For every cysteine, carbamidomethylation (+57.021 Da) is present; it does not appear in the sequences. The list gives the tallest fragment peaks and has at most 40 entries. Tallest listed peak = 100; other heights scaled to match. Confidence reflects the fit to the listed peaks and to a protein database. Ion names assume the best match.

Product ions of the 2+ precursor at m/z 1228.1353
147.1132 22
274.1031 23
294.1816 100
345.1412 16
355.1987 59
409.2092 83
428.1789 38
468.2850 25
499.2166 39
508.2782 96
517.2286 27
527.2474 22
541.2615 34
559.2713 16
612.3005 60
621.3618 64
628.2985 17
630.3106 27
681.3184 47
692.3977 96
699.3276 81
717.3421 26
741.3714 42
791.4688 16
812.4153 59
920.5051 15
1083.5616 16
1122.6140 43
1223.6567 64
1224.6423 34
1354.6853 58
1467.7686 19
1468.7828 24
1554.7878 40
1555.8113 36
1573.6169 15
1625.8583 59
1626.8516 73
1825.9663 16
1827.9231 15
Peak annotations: y1 = 147.1132, y2 = 294.1816, y3 = 409.2092, y4 = 508.2782, y5 = 621.3618, y6 = 692.3977, y7 = 791.4688, y8 = 920.5051, y10 = 1122.6140, y11 = 1223.6567, y12 = 1354.6853, y13 = 1467.7686, y15 = 1625.8583, y17 = 1825.9663, b6 = 559.2713, b7 = 630.3106, b8 = 717.3421, b4-H2O = 355.1987, b6-H2O = 541.2615, b7-H2O = 612.3005, b8-H2O = 699.3276, b9-H2O = 812.4153, b12-H2O = 1083.5616, internal-SDA = 274.1031, internal-SDAA = 345.1412, y13 iso1 = 1468.7828, y15 iso1 = 1626.8516
Ranking:
1. TAISDAASIASLMTTTEVAIVDFK, 99%
Mods: none | Molecular formula: C107H179N25O38S | Mass error: -0.1 ppm | Matched intensity: 76% | Cleavages seen: 16 of 23 | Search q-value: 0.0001 | Protein: Heat shock protein 60 (PF3D7_1015600, Q8IJN9) | Residues: 533-556 | Taxon: Plasmodium falciparum | Neutral mass: 2454.256 Da | Stretches of unproven order: T1-A6, A10-S11

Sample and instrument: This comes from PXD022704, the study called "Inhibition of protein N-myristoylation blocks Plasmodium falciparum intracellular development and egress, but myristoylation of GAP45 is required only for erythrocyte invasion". Organism: Plasmodium falciparum 3D7. Sample conditions: strain: 3D7; material: schizont-stage parasites (saponin-lysed infected erythrocytes); treatment: vehicle (DMSO); time: 11 hours labelling, 34 to 45 hours post-invasion; medium: RPMI 1640 with Albumax II; extract: YnMyr-labelled proteins, neutravidin enriched. Peptides were generated by digestion with trypsin. Spectra from Q Exactive.